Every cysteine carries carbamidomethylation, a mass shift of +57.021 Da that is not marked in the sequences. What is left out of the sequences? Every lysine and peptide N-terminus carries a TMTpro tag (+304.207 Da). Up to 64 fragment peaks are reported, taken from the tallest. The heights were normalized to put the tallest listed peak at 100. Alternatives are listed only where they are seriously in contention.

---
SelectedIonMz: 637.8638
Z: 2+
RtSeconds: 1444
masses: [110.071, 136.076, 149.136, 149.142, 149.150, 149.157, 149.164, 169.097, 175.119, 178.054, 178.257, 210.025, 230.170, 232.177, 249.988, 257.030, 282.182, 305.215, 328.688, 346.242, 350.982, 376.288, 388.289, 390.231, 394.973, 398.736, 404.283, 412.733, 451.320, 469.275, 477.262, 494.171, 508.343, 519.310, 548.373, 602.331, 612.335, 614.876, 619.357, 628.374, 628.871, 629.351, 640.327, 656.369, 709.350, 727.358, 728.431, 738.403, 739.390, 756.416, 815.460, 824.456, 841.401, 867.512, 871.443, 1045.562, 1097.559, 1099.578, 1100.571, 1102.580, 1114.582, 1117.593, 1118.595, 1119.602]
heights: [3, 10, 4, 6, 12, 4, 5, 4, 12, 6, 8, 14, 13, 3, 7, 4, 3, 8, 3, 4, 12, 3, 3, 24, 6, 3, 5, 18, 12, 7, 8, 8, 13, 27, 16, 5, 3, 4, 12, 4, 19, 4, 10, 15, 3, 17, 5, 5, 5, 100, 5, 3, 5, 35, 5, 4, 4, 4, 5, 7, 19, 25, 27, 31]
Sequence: VDHPALYR, probability 99%
Elemental formula: C52[13C]7H92N14[15N]2O15
Calculated mass: 1273.7104 Da
Precursor mass error: +2.1 ppm
Intensity explained: 36%
Organism: Mus musculus
Precursor neutral mass: 1273.713 Da
Residues whose order the peaks leave open: P4-A5
Fragment assignments: 175.119 = y1 | 619.357 = y5 | 756.416 = y6 | 871.443 = y7 | 404.283 = b1 | 519.310 = b2 | 656.369 = b3 | 824.456 = b5 | 412.733 = b5(2+) | 469.275 = b6(2+) | 602.331 = y5-17 | 739.390 = y6-17 | 376.288 = a1 | 628.374 = a3 | 629.351 = p-17(2+) | 282.182 = internal-PAL | 110.071 = imm(H) | 136.076 = imm(Y) | 305.215 = tag ion

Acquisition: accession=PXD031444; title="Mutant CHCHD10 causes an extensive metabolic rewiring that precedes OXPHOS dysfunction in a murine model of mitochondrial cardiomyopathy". Derived from Mus musculus. Sample conditions: material: heart. Proteins were digested with trypsin. The measurements used Orbitrap Fusion Lumos as the mass spectrometer and HCD for fragmentation.